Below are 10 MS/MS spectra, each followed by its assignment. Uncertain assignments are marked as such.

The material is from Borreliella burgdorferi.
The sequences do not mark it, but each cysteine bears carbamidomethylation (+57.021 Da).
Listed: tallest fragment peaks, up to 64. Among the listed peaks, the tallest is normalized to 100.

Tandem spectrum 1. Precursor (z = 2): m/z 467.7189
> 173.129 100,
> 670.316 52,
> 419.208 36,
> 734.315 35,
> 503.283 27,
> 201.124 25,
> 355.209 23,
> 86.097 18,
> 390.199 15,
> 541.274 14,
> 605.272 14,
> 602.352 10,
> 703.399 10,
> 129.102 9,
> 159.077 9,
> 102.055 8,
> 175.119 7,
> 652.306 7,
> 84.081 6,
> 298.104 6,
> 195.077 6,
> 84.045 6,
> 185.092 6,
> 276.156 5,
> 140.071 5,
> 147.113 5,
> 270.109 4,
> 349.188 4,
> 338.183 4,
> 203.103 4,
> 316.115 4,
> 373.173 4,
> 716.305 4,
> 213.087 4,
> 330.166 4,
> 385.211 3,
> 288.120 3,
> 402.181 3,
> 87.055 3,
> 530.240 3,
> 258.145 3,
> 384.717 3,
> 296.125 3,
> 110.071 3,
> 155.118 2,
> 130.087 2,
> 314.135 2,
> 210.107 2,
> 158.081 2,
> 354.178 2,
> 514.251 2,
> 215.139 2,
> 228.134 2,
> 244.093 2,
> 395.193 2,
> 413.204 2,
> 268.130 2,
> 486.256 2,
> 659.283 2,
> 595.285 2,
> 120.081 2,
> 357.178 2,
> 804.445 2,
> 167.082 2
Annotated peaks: 84.045 [E-18 immonium]; 84.081 [K-17 immonium]; 86.097 [L/I immonium]; 102.055 [E immonium]; 129.102 [y1-18]; 130.087 [y1-17]; 147.113 [y1]; 173.129 [a2]; 201.124 [b2]; 258.145 [y2-18]; 276.156 [y2]; 330.166 [b3]; 373.173 [y3-18]; 659.283 [b6]; 716.305 [y6-18]; 734.315 [y6]
Peptide: LSEN(deam)VN(deam)EK, probability 0.90
Mods: deamidation on N4 and deamidation on N6
Observed mass: 933.423 Da
Order not fixed by the main ion series: L1-S2, N4-N6

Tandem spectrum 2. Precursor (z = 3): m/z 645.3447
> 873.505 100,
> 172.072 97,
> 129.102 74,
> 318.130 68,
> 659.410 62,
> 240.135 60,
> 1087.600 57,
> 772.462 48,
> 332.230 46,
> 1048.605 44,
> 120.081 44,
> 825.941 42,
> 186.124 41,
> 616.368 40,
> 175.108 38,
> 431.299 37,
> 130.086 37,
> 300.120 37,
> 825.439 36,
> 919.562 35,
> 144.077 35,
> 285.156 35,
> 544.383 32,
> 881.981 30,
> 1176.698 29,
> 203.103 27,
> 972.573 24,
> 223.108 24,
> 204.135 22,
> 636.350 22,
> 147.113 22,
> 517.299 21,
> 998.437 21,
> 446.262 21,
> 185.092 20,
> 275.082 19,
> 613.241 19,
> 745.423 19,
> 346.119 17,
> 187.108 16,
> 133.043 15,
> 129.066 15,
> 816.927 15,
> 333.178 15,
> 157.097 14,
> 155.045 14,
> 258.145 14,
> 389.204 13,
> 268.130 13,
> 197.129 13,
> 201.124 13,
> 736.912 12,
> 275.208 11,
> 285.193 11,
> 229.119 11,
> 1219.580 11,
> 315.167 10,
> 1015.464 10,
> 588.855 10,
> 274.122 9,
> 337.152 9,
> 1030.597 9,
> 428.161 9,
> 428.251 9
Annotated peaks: 120.081 [F immonium]; 129.102 [y1-18]; 130.086 [y1-17]; 133.043 [C(cam) immonium]; 147.113 [y1]; 275.208 [y2]; 285.193 [internal VGK]; 332.230 [y3]; 346.119 [internal CNA]; 431.299 [y4]; 544.383 [y5]; 588.855 [y10^2]; 659.410 [y6]; 736.912 [y13-17^2]; 745.423 [y13^2]; 816.927 [y14-17^2]; 825.439 [y14^2]; 825.941 [y14^2 13C]; 881.981 [y15^2]; 919.562 [y8]; 1030.597 [y9-18]; 1048.605 [y9]; 1176.698 [y10]
Peptide: (ac)-QICNAQKEFLDIVGKK isolated at M+1, probability 0.50; alternatively (ac)-Q(deam)ICNAQKEFLDIVGKK, probability 0.45
Observed mass: 1933.012 Da (M+1 peak)

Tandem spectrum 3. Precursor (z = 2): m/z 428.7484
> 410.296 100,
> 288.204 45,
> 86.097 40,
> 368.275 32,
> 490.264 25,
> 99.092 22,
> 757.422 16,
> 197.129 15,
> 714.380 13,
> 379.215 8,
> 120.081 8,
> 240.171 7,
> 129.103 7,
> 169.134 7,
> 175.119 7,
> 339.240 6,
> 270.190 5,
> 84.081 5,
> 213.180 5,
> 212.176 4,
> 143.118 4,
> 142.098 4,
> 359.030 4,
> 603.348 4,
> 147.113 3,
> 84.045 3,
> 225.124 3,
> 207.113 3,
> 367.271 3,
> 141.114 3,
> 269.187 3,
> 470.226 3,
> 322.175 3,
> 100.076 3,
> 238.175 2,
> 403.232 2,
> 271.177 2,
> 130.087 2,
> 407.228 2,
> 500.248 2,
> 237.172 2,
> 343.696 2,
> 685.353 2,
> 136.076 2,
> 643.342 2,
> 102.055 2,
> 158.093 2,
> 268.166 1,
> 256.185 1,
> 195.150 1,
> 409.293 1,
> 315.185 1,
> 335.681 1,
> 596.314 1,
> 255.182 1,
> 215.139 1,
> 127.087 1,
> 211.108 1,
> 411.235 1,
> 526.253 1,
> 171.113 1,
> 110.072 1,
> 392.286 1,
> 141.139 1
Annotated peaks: 86.097 [L/I immonium]; 158.093 [y1-17]; 175.119 [y1]; 269.187 [b2]; 270.190 [y2-18]; 271.177 [y2-17]; 288.204 [y2]; 403.232 [y3]; 490.264 [y4]
Peptide: (ac)-IIPSN(deam)LR isolated at M+1, probability 0.90
Mods: acetylation on the N-terminus and deamidation on N5
Observed mass: 855.482 Da (M+1 peak)
Order not fixed by the main ion series: I1-I2

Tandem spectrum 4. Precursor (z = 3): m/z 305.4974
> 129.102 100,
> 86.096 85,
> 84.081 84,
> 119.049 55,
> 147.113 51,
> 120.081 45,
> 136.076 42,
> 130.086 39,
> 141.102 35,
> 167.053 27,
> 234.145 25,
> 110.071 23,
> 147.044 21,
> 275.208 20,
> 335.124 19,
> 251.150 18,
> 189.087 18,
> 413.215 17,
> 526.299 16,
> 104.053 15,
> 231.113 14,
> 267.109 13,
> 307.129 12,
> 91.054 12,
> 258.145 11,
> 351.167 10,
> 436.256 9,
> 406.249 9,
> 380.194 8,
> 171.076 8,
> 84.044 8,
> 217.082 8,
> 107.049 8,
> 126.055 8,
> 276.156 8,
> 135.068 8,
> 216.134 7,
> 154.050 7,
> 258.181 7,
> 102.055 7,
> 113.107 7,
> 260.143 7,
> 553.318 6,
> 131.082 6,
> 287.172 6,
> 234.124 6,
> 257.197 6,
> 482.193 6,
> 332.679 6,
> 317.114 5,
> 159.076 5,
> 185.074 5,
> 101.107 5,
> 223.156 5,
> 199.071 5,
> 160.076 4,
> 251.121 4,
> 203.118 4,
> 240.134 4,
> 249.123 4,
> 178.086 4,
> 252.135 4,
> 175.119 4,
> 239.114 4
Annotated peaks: 84.044 [Q-17 immonium]; 84.081 [K-17 immonium]; 86.096 [L/I immonium]; 101.107 [K immonium]; 110.071 [H immonium]; 129.102 [y1-18]; 130.086 [y1-17]; 147.113 [y1]; 216.134 [y2-18]; 234.145 [y2]; 239.114 [a2]; 267.109 [b2]; 287.172 [y3-18]; 380.194 [b3]
Peptide: (ac)-HSIQTASK isolated at M+1, probability 0.99
Mods: acetylation on the N-terminus
Observed mass: 913.470 Da (M+1 peak)
Order not fixed by the main ion series: H1-S2, Q4-A6

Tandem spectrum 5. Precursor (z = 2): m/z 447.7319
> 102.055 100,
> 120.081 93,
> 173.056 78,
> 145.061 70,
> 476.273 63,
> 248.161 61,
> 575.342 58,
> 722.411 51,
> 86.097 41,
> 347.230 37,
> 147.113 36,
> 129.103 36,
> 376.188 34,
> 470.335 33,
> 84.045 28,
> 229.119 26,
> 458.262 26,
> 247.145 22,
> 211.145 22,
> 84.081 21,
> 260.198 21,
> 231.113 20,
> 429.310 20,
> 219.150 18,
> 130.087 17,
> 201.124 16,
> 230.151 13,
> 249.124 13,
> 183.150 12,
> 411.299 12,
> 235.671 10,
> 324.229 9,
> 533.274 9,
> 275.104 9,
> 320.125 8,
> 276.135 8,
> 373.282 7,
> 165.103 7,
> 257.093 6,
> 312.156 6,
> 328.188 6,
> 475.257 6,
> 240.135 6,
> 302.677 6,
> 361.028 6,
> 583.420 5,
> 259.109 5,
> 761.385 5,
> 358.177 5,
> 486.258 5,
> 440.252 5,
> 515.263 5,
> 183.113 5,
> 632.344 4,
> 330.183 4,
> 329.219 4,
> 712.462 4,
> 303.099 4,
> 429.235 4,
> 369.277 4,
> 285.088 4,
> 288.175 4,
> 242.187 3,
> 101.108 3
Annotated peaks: 84.081 [K-17 immonium]; 86.097 [L/I immonium]; 101.108 [K immonium]; 120.081 [F immonium]; 129.103 [y1-18]; 130.087 [y1-17]; 145.061 [a2]; 147.113 [y1]; 173.056 [b2]; 201.124 [internal IN(deam)-28]; 219.150 [internal FV-28]; 229.119 [internal IN(deam)]; 230.151 [y2-18]; 247.145 [internal FV]; 248.161 [y2]; 288.175 [y5^2]; 303.099 [b3-17]; 320.125 [b3]; 328.188 [internal VIN(deam)]; 429.235 [internal VIN(deam)T]; 458.262 [y4-18]; 475.257 [internal FVIN(deam)]; 476.273 [y4]; 575.342 [y5]; 722.411 [y6]
Peptide: N(deam)GFVIN(deam)TK, probability 0.99
Mods: deamidation on N1 and deamidation on N6
Observed mass: 893.449 Da
Order not fixed by the main ion series: N1-G2, I5-N6

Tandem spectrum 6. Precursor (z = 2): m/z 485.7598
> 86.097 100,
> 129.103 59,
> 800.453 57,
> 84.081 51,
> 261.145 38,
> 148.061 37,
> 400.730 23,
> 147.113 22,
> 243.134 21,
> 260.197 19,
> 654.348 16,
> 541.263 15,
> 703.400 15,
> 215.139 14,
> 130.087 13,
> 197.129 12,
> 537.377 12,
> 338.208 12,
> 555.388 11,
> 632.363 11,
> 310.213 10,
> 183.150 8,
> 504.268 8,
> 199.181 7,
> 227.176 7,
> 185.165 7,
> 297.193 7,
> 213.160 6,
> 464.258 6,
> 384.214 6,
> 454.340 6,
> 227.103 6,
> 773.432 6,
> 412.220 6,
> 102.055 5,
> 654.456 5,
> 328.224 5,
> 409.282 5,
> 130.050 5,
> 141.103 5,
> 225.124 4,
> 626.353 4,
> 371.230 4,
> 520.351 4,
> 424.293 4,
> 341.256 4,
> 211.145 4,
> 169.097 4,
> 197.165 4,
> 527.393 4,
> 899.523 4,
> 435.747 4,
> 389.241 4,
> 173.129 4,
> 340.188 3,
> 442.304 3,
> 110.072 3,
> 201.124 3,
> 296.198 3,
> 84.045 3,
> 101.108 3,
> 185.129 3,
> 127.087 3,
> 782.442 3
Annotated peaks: -
Peptide: no reliable match
Observed mass: 969.505 Da

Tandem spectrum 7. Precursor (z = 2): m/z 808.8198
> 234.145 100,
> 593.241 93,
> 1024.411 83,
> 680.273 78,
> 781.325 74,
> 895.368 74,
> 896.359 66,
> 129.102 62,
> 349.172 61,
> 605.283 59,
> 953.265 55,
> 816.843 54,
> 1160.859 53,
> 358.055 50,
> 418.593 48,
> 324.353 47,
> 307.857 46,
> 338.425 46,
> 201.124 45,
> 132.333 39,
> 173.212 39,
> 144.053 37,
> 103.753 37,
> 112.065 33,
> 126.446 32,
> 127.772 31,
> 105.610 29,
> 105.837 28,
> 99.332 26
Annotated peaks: 129.102 [y1-18]; 201.124 [b2]; 234.145 [y2]; 349.172 [y3]; 593.241 [y5]; 680.273 [y6]; 781.325 [y7]; 895.368 [y8]; 896.359 [y8 13C]; 1024.411 [y9]
Peptide: ISDEM(ox)ENTSDEDSK isolated at M+1, probability 0.99
Mods: oxidation on M5
Observed mass: 1615.625 Da (M+1 peak)
Order not fixed by the main ion series: I1-S2, D3-M5, D10-E11, S13-K14

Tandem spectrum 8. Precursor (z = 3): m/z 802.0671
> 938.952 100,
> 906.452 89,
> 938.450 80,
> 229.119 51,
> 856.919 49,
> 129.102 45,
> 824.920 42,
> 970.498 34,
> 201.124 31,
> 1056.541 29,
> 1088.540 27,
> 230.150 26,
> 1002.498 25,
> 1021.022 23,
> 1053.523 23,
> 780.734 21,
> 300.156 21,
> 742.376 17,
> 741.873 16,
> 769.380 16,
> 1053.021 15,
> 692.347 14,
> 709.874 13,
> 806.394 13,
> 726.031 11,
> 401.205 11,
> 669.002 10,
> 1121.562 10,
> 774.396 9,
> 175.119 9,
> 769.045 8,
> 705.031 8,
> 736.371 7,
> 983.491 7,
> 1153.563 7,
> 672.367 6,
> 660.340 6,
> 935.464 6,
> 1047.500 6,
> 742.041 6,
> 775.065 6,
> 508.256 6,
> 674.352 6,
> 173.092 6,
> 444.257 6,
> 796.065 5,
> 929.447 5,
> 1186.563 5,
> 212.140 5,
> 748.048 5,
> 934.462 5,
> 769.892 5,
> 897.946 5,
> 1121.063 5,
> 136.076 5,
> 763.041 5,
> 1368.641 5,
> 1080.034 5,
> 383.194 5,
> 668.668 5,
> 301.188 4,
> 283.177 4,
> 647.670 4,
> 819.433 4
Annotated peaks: 136.076 [Y immonium]; 175.119 [y1]; 201.124 [a2]; 229.119 [b2]; 283.177 [internal ATK-18]; 300.156 [b3]; 301.188 [internal ATK]; 383.194 [b4-18]; 401.205 [b4]; 444.257 [y4-64]; 508.256 [y4]; 672.367 [y6-64]; 674.352 [b6-18]; 709.874 [y13-64^2]; 726.031 [y19^3]; 736.371 [y6]; 741.873 [y13^2]; 742.376 [y13^2 13C]; 769.045 [y20^3]; 769.380 [y20^3 13C]; 774.396 [y14-64^2]; 780.734 [p-64^3]; 796.065 [p-18^3]; 806.394 [y14^2]; 824.920 [y15-64^2]; 856.919 [y15^2]; 906.452 [y16-64^2]; 929.447 [y16-18^2]; 938.450 [y16^2]; 938.952 [y16^2 13C]; 970.498 [y17-64^2]; 983.491 [b18-18^2]; 1002.498 [y17^2]; 1021.022 [y18-64^2]; 1053.021 [y18^2]; 1053.523 [y18^2 13C]; 1056.541 [y19-64^2]; 1080.034 [y19-17^2]; 1088.540 [y19^2]
Peptide: VEATKYTEVGYVGRDVESM(ox)VR, probability 0.99
Mods: oxidation on M19
Observed mass: 2403.179 Da
Order not fixed by the main ion series: V9-D15, V16-E17, S18-V20

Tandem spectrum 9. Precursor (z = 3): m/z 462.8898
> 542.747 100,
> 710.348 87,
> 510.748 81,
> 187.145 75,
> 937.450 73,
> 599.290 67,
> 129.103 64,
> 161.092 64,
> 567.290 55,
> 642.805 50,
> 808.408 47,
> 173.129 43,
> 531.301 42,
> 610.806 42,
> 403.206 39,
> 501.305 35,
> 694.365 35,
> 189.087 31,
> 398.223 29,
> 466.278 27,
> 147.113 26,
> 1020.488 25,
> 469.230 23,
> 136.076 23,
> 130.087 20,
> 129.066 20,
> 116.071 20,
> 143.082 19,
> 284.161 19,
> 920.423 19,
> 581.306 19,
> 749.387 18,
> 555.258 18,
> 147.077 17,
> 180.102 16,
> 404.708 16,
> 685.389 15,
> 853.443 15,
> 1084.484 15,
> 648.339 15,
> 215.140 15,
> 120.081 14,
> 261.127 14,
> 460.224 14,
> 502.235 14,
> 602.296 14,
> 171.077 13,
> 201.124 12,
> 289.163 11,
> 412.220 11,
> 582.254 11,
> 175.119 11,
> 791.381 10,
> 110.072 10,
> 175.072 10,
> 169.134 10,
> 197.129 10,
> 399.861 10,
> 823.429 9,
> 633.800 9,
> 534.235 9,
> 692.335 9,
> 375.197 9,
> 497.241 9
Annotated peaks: 136.076 [Y immonium]; 161.092 [a2]; 171.077 [b2-18]; 173.129 [internal SL-28]; 175.119 [y1]; 189.087 [b2]; 201.124 [internal SL]; 261.127 [internal LM(ox)]; 284.161 [b3-18]; 289.163 [y2]; 399.861 [y9^3]; 403.206 [y3]; 404.708 [y6^2]; 460.224 [y7-18^2]; 469.230 [y7^2]; 510.748 [y8-64^2]; 531.301 [y4]; 534.235 [y8-17^2]; 542.747 [y8^2]; 567.290 [y9-64^2]; 599.290 [y9^2]; 610.806 [y10-64^2]; 633.800 [y10-18^2]; 642.805 [y10^2]; 694.365 [y5]; 791.381 [y6-17]; 808.408 [y6]; 920.423 [y7-17]; 937.450 [y7]; 1020.488 [y8-64]; 1084.484 [y8]
Peptide: TSLM(ox)ENYKNNR isolated at M+1, probability 0.99
Mods: oxidation on M4
Observed mass: 1385.648 Da (M+1 peak)
Order not fixed by the main ion series: none

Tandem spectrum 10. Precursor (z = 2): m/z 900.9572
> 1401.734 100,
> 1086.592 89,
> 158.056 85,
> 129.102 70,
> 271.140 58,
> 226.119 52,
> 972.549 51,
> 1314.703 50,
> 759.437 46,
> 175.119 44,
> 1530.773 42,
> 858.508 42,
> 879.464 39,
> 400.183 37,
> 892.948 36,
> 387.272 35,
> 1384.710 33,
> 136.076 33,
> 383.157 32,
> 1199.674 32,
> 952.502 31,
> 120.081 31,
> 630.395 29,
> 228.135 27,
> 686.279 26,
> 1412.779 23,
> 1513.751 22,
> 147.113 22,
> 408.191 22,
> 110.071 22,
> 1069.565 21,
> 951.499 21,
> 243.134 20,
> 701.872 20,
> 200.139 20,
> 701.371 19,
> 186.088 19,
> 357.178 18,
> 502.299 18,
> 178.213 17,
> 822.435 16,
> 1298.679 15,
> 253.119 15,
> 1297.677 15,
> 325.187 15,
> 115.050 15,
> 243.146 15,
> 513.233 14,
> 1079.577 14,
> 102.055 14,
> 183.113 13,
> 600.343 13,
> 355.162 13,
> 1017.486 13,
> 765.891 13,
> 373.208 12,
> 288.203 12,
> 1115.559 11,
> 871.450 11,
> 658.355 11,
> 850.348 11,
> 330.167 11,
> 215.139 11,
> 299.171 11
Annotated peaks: 102.055 [E immonium]; 175.119 [y1]; 200.139 [internal LN-28]; 228.135 [internal LN]; 243.134 [a2]; 253.119 [b2-18]; 288.203 [y2]; 330.167 [internal LES]; 387.272 [y3]; 502.299 [y4]; 600.343 [y10^2]; 630.395 [y5]; 701.371 [y12^2]; 701.872 [y12^2 13C]; 759.437 [y6]; 765.891 [y13^2]; 822.435 [y14^2]; 858.508 [y7]; 972.549 [y8]; 1069.565 [y9-17]; 1086.592 [y9]; 1199.674 [y10]; 1297.677 [y11-17]; 1298.679 [y11-17 13C]; 1314.703 [y11]; 1384.710 [y12-17]; 1401.734 [y12]; 1530.773 [y13]
Peptide: (ac)-N(deam)LESDLNNVEKDVIR, probability 0.90; alternatively (ac)-NLESDLNNVEKDVIR isolated at M+1, probability 0.05
Mods: acetylation on the N-terminus and deamidation on N1
Observed mass: 1799.900 Da
Order not fixed by the main ion series: none